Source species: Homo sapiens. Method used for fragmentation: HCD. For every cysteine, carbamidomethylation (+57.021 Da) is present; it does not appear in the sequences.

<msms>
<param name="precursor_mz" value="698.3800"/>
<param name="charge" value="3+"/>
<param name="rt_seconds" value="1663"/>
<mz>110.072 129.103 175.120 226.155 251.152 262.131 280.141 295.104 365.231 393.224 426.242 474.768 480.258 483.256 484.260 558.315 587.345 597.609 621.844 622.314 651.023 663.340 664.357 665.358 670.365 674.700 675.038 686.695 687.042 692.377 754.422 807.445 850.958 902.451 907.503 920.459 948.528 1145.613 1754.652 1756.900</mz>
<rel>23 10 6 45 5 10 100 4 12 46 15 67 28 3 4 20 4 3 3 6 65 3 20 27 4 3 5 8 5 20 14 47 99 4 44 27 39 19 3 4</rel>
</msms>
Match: AAHISPAQGSPKPPPAASPGVR
How sure: 90%
PTMs: none
Formula: C92H149N29O27
Calculated monoisotopic mass: 2092.1178 Da
Bonds covered: 10 of 21
Protein match: Transcription factor EB (TFEB, P19484)
Residues: 105-126
Neutral mass: 2092.118 Da
Order taken from the database: P6-S10, P11-K12, P15-V21
Fragment ions: b3 at 280.141 | y18++ at 850.958 | y10++ at 474.768 | y20+++ at 651.023 | y17++ at 807.445 | b4 at 393.224 | int(PK) at 226.155 | y19++ at 907.503 | y10 at 948.528 | b5 at 480.258 | b10 at 920.459 | immonium H at 110.072 | prec-H2O+++ at 692.377 | b12 at 1145.613 | y9++ at 426.242 | y8 at 754.422 | a4 at 365.231 | b3-H2O at 262.131 | y1 at 175.120 | int(HI) at 251.152 | y21+++ M+1 at 675.038 | b10-H2O at 902.451 | b14++ at 670.365 | y12++ at 587.345 | y21+++ at 674.700